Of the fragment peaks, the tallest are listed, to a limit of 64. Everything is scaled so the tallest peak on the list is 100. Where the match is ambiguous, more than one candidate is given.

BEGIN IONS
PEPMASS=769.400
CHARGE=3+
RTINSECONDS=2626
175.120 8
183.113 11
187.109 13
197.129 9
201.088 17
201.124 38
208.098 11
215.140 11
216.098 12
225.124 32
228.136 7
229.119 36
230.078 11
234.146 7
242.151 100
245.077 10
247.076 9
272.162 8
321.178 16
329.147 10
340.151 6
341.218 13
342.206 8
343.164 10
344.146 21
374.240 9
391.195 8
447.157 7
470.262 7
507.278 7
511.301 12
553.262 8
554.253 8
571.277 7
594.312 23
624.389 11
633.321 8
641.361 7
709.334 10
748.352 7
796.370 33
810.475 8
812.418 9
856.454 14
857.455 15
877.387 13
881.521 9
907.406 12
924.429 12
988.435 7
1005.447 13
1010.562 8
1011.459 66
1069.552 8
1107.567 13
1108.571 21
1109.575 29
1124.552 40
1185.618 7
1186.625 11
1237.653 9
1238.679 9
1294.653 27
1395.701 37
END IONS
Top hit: LQVELDNVTGLLSQSDSK[Carboxymethyl]SSK
Estimated confidence: 75%
Other candidates: another sequence or form (prob. 25%)
Labelled peaks: 234.146 (y2) | 321.178 (y3) | 507.278 (y4) | 594.312 (y5) | 709.334 (y6) | 796.370 (y7) | 924.429 (y8) | 1011.459 (y9) | 1124.552 (y10) | 1294.653 (y12) | 1395.701 (y13) | 242.151 (b2) | 341.218 (b3) | 470.262 (b4) | 812.418 (b7) | 1069.552 (b10) | 907.406 (y8-NH3) | 225.124 (b2-NH3) | 183.113 (int. VT-H2O) | 201.124 (int. VT) | 216.098 (int. SQ) | 228.136 (int. QV) | 229.119 (int. VE) | 230.078 (int. DN) | 272.162 (int. TGL) | 329.147 (int. DNV) | 342.206 (int. VEL) | 343.164 (int. LDN)

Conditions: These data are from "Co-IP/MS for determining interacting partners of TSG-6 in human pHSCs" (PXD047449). The sample was prepared from Homo sapiens. Experimental condition: material: primary hepatic stellate cells; treatment: vehicle (PBS); time: 2 h; extract: anti-His tag co-immunoprecipitation. Proteins were subjected to digestion with trypsin. Setup: Orbitrap Fusion, HCD.